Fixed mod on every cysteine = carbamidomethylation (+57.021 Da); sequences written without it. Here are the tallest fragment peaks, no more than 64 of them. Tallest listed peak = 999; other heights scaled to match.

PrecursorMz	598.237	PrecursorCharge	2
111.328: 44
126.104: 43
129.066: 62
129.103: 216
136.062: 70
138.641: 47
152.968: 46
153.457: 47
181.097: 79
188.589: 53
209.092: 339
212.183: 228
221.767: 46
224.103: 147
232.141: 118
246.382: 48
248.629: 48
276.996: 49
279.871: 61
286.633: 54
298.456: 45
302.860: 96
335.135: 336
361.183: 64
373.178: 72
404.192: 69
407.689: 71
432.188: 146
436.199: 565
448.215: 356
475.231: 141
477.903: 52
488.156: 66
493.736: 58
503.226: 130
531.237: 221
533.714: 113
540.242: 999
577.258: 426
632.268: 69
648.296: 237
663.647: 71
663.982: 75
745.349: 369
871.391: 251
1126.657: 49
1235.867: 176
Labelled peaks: 436.199 y9-H3PO4 2+, 577.258 y5, 745.349 y7, 448.215 y4, 209.092 b2-H2O, 871.391 y9-H3PO4, 648.296 y6, 232.141 y2, 533.714 y10 2+, 373.178 y7 2+, 407.689 y8-H3PO4 2+, 361.183 y3
Candidates, best first:
* EPGS(ph)PAESEGR [99%]
Modifications: phosphorylation on S4
Bonds covered: 7 of 10
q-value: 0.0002
Taxon: Homo sapiens
Observed mass: 1194.459 Da
Order taken from the database: P2-S4, G10-R11

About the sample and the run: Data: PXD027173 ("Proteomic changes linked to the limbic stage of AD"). Origin (species): Homo sapiens. Recorded for this sample: material: brain tissue, entorhinal cortex; clinical group: Alzheimer's disease (Braak stage III-IV); extract: Fe(III)-IMAC phosphopeptide enrichment. Enzymatic digestion was performed using trypsin. Acquisition details: instrument Q Exactive HF, fragmentation HCD.